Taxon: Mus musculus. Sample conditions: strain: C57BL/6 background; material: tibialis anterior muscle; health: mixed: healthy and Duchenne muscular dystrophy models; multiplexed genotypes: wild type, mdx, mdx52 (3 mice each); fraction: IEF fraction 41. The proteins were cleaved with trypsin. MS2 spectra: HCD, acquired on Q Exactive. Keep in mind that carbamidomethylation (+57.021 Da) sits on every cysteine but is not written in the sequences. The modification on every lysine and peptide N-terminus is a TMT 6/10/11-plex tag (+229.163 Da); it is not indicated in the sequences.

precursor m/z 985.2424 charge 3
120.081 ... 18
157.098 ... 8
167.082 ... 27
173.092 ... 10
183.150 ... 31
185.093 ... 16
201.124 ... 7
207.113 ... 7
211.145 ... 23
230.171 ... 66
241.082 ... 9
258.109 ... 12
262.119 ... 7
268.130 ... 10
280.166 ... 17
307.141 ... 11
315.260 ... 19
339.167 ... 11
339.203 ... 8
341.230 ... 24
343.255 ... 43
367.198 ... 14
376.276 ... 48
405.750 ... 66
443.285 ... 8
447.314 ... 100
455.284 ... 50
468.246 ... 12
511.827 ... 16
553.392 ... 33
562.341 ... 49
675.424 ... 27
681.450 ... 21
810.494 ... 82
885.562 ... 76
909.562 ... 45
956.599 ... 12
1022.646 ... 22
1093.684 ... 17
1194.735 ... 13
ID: IPLQEVLATPSLSASFNAPLLDAK
Est. probability: 99%
Intensity explained: 79% | Bonds covered: 14 of 23 | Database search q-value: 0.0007 | Source protein: Dysferlin (Dysf, Q9ESD7) | Protein positions: 86-109 | Protein's organism: Mus musculus | Measured neutral mass: 2952.705 Da
What each peak is:
y(2): 447.314
b(5): 810.494
y(6): 885.562
intact tag: 230.171
y(3): 562.341
y(1): 376.276
b(6): 909.562
b(1): 343.255
b(3): 553.392
internal-PL-CO: 183.150
y(4): 675.424
internal-PS-H2O: 167.082
internal-PL: 211.145
b(7): 1022.646
b(4): 681.450
a(1): 315.260
F immonium: 120.081
b(8): 1093.684
internal-PS: 185.093
b(9): 1194.735
internal-QE: 258.109
internal-PLQE: 468.246
y(7): 956.599
internal-AT: 173.092
internal-PLQ: 339.203
y(6)++: 443.285
internal-PS-CO: 157.098
internal-SL: 201.124
internal-FN: 262.119